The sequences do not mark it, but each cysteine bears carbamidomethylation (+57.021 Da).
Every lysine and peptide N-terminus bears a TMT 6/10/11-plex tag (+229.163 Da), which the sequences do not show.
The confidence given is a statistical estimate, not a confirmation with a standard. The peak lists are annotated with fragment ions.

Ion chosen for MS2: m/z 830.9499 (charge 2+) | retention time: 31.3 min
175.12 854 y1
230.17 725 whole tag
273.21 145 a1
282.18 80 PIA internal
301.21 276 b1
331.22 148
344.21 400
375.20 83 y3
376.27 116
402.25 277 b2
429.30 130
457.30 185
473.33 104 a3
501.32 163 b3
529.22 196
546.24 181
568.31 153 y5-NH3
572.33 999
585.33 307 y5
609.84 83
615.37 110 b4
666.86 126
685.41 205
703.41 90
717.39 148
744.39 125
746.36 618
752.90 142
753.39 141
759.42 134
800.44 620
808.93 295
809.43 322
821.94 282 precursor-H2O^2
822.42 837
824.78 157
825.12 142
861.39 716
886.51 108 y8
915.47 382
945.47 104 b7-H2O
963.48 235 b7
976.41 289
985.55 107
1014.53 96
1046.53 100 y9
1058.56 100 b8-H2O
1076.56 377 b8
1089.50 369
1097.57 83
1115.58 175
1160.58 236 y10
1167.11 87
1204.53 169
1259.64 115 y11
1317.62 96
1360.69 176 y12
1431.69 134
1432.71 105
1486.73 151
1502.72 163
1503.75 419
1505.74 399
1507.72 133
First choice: ATVNCSTIPIAER, probability 99%
Monoisotopic mass: 1659.8817 Da | Explained intensity: 32% | Bond coverage: 9 of 12 | Protein: Nuclear pore complex protein Nup88 (Nup88, O08658) | Location: 153-165 | Residues the ladder does not order: S6-T7, P9-I10, A11-E12

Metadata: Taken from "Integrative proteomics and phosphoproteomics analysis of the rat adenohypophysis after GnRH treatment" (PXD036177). This sample is of Rattus norvegicus origin. Sample conditions: material: adenohypophysis; multiplexed conditions: negative control and GnRH (gonadorelin) treated. The digesting enzyme was trypsin. Acquisition details: instrument Q Exactive HF, fragmentation HCD.